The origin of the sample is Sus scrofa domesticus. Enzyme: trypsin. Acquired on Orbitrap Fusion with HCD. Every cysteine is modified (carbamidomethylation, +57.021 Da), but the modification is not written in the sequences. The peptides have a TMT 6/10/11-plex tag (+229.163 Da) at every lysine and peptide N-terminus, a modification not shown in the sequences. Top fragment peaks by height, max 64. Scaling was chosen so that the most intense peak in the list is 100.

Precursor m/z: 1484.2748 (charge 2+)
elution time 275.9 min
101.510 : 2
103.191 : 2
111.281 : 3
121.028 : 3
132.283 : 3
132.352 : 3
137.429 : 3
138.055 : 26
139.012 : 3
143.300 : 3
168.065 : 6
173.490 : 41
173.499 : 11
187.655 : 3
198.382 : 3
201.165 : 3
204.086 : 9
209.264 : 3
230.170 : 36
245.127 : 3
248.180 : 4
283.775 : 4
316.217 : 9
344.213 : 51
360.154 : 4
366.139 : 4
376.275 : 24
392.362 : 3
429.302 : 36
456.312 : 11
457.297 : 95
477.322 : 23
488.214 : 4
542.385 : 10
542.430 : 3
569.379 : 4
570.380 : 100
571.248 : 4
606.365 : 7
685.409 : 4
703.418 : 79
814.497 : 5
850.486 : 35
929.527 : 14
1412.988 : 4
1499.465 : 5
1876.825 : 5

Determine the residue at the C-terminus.
K, that is, lysine.

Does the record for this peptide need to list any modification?
The answer is yes: oxidation on M8.

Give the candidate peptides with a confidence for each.
NIIPFDQM[+15.9949]TIEDLNEVFPETK
Confidence: 0.99
Lower-ranked matches: nothing close

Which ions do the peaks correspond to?
  570.380 b3+
  457.297 b2+
  703.418 y4+
  344.213 b1+
  429.302 a2+
  230.170 cleaved tag
  850.486 y5+
  376.275 y1+
  477.322 y2+
  929.527 b6+
  542.385 a3+
  316.217 a1+
  606.365 y3+
  814.497 b5+
  360.154 internal-PFD
  488.214 internal-PFDQ
  685.409 y4-H2O+
  245.127 internal-PF

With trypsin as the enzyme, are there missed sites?
Missed sites: 0.